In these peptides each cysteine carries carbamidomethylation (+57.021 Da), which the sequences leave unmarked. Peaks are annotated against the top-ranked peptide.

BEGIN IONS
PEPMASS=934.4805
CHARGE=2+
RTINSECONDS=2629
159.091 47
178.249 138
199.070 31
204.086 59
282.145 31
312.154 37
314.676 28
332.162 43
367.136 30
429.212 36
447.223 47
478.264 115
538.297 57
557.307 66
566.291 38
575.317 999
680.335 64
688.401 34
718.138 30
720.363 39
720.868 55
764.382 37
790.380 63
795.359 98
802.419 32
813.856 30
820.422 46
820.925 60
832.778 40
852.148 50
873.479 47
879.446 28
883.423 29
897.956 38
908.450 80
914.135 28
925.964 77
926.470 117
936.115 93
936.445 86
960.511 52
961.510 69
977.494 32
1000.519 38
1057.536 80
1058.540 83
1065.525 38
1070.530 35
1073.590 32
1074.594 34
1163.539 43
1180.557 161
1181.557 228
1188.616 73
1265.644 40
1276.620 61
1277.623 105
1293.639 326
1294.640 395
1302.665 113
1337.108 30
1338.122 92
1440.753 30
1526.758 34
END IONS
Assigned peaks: 575.317 -> y5, 1294.640 -> b12+i, 1293.639 -> b12, 1181.557 -> b11+i, 1180.557 -> b11, 926.470 -> prec-17^2+i, 478.264 -> y4, 1302.665 -> y12, 795.359 -> b7, 908.450 -> b8, 925.964 -> prec-17^2, 1188.616 -> y11, 557.307 -> y5-18, 680.335 -> b6, 1276.620 -> b12-17, 820.925 -> y15^2+i, 538.297 -> a5, 720.868 -> y13^2+i, 960.511 -> y9, 873.479 -> y8, 820.422 -> y15^2, 1265.644 -> a12, 720.363 -> y13^2, 566.291 -> b5, 429.212 -> PPSF internal, 1074.594 -> y10+i, 1526.758 -> y14, 688.401 -> y6, 1073.590 -> y10, 282.145 -> PPS internal, 367.136 -> HNN[+0.9840] internal
Rank 1: LDLSHNN[+0.9840]LSGQIPPSFK - very strong, 99%
Modifications: deamidation on N7 | Formula: C83H130N22O27 | Intensity explained: 68% | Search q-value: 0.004

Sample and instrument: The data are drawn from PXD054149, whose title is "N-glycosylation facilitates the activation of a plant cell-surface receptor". Sampled organism(s): Arabidopsis thaliana. Experimental condition: material: seedlings, MIK2-HA gel band; genotype: 35S::MIK2-HA overexpression; time: 2 weeks; medium: 1/2 MS plates; extract: anti-HA immunoprecipitation, in-gel trypsin digest. Protease: trypsin. Setup: Orbitrap Fusion Lumos, HCD.